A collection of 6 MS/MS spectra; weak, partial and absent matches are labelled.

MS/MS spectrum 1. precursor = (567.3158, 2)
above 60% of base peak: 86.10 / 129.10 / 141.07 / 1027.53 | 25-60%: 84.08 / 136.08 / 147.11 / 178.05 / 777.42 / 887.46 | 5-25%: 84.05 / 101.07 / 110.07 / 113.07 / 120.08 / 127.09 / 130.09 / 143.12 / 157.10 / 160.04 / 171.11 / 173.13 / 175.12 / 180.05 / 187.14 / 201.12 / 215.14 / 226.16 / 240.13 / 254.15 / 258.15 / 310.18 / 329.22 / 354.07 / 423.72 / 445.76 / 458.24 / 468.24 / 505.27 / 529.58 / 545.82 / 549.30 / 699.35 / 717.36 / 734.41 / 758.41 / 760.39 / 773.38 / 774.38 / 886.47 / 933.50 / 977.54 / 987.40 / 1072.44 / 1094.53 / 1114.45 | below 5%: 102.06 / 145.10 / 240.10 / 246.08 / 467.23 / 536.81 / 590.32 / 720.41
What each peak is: y1 = 175.12, y5 = 549.30, y6 = 720.41, y7 = 777.42, b2 = 201.12, b3 = 258.15, y7-NH3 = 760.39, b3-H2O = 240.13, a2 = 173.13, Imm-L/I = 86.10
Ranking:
1. LSGVGK[+43.0058]STVSR [favoured, 75%]
2. other [outside chance, 25%]

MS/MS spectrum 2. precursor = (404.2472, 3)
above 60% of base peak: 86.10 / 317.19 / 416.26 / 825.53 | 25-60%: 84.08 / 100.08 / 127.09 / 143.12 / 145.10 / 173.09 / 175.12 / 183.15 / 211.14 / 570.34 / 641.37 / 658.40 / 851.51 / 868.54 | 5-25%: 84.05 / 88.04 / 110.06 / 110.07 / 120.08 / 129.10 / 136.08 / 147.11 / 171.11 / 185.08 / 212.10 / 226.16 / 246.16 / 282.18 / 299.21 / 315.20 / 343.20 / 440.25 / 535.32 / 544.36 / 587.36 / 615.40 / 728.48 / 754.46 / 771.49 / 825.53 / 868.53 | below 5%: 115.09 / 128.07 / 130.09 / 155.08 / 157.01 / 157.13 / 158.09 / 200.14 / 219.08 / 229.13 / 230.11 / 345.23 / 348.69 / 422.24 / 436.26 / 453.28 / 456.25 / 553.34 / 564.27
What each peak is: y1 = 175.12, y2 = 246.16, y3 = 317.19, y4 = 416.26, y5 = 587.36, y6 = 658.40, y7 = 771.49, y8 = 868.54, b2 = 173.09, b3 = 230.11, b4 = 343.20, b5 = 440.25, b6 = 553.34, y1-NH3 = 158.09, y2-NH3 = 229.13, y5-NH3 = 570.34, y6-NH3 = 641.37, y7-NH3 = 754.46, y8-NH3 = 851.51, b2-H2O = 155.08, b3-H2O = 212.10, b5-H2O = 422.24, b6-H2O = 535.32, a2 = 145.10, a4 = 315.20, int(GI-CO) = 143.12, int(GI) = 171.11, int(IP-CO) = 183.15, int(IP) = 211.14, int(PLA) = 282.18, int(PLAK[+43.0058]) = 453.28, Imm-L/I = 86.10
Ranking:
1. ATGIPLAK[+43.0058]VAAR [probable, 90%]
Mods: carbamylation on K8

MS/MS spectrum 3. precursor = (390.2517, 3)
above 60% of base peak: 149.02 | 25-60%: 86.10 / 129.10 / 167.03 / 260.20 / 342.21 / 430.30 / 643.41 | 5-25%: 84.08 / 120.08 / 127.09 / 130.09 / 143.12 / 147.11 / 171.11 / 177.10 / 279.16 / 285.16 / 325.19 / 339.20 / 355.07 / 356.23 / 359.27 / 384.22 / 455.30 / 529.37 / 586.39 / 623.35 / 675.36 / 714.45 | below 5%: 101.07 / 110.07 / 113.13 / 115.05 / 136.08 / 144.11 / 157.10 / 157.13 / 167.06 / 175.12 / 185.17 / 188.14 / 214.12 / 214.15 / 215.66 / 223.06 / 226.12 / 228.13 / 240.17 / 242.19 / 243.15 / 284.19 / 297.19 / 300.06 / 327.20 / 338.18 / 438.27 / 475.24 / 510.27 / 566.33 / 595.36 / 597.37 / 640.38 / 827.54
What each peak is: y1 = 147.11, y2 = 260.20, y3 = 359.27, y4 = 430.30, y4(2+) = 215.66, y5 = 529.37, y6 = 586.39, y7 = 643.41, y8 = 714.45, y9 = 827.54, b2 = 171.11, b3 = 342.21, b4 = 455.30, b7 = 640.38, y1-H2O = 129.10, y1-NH3 = 130.09, y2-H2O = 242.19, b3-NH3 = 325.19, b4-NH3 = 438.27, b6-NH3 = 566.33, b7-NH3 = 623.35, a2 = 143.12, int(GG) = 115.05, int(GV) = 157.10, int(GGV) = 214.12, int(GVA) = 228.13, int(AK[+43.0058]) = 243.15, int(AGGV) = 285.16, int(GVAV) = 327.20, int(AK[+43.0058]L) = 356.23, Imm-K-NH3 = 84.08, Imm-L/I = 86.10
Ranking:
1. VAK[+43.0058]LAGGVAVIK [probable, 85%]
2. other [outside chance, 15%]
Mods: carbamylation on K3

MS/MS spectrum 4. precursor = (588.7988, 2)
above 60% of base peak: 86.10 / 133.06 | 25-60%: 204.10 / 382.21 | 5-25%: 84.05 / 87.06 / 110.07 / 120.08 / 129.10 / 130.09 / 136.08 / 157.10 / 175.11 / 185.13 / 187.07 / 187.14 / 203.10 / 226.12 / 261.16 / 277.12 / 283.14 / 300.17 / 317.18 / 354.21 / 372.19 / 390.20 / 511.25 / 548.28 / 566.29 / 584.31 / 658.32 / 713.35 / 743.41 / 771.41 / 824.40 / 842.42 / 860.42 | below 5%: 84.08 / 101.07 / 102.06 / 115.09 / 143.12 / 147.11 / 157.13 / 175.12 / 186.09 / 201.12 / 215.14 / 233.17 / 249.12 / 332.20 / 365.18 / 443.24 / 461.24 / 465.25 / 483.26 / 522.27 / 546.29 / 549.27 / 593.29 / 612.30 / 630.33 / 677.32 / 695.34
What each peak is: y1 = 133.06, y2 = 204.10, y3 = 317.18, y5 = 593.29, b2 = 203.10, b6 = 584.31, b7 = 713.35, b8 = 860.42, y2-H2O = 186.09, y2-NH3 = 187.07, b6-H2O = 566.29, b7-H2O = 695.34, a2 = 175.11, int(GV-CO) = 129.10, int(GV) = 157.10, int(LA-CO) = 157.13, int(LA) = 185.13, int(PQ) = 226.12, int(FL-CO) = 233.17, int(EF-CO) = 249.12, int(FL) = 261.16, int(EF) = 277.12, int(PQG) = 283.14, int(FLA) = 332.20, int(EFL-H2O) = 372.19, int(PQGV) = 382.21, int(EFL) = 390.20, int(EFLA) = 461.24, int(PQGVE) = 511.25, int(PQGVEF) = 658.32, Imm-E-H2O = 84.05, Imm-L/I = 86.10, Imm-N = 87.06, Imm-Q = 101.07, Imm-E = 102.06, Imm-F = 120.08
Ranking:
1. TTPQGVEFLAN [secure, 99%]
Mods: none

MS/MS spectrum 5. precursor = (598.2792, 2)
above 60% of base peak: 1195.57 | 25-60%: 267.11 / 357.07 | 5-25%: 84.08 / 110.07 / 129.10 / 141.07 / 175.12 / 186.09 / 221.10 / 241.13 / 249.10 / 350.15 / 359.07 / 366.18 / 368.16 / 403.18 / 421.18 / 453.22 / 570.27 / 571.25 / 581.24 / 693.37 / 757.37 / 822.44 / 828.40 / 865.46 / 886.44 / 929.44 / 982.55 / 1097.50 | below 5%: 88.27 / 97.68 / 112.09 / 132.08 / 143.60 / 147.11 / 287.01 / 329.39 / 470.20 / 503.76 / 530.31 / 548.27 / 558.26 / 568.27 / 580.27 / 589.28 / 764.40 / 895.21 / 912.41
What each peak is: y1 = 175.12, y5 = 757.37, y6 = 828.40, y7 = 929.44, b2 = 267.11, b3 = 368.16, y4-CH4SO = 530.31, y5-CH4SO = 693.37, y6-CH4SO = 764.40, y7-CH4SO = 865.46, y7-NH3 = 912.41, b2-H2O = 249.10, b3-H2O = 350.15, b4-H2O = 421.18, parent-H2O(2+) = 589.28, Imm-H = 110.07, Imm-R-NH3 = 112.09
Ranking:
1. EHTAYTM[+15.9949]K[+43.0058]R [probable, 85%]
2. other [outside chance, 15%]
Mods: oxidation on M7 and carbamylation on K8 | Protein: SEC-C domain-containing protein (HWQ14_16325, A0A7H8UI14)

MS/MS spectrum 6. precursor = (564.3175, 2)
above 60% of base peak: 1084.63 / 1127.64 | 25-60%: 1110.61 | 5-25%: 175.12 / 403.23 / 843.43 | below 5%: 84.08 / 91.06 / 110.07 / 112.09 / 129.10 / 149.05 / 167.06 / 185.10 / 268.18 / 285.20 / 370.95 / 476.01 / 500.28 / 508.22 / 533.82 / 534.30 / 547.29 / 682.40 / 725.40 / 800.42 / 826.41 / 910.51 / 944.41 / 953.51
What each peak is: y1 = 175.12, y3 = 403.23, y7 = 843.43, b2 = 285.20, b6 = 725.40, b8 = 953.51, y7-NH3 = 826.41, b2-NH3 = 268.18, Imm-K-NH3 = 84.08, Imm-R-NH3 = 112.09
Ranking:
1. KRPGK[+43.0058]DLDR [outside chance, 35%]
2. other [favoured, 65%]

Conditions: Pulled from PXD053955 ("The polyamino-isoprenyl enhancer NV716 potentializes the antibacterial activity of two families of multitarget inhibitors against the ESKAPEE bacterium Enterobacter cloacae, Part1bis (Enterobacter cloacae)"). Sample: Enterobacter cloacae. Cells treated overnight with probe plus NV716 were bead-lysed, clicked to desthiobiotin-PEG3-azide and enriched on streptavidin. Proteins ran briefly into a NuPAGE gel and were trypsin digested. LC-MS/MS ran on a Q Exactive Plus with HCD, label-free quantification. For digestion, trypsin was used. What were the spectra measured on? Q Exactive Plus. Charge deconvolution was applied to those fragments whose charge was readable.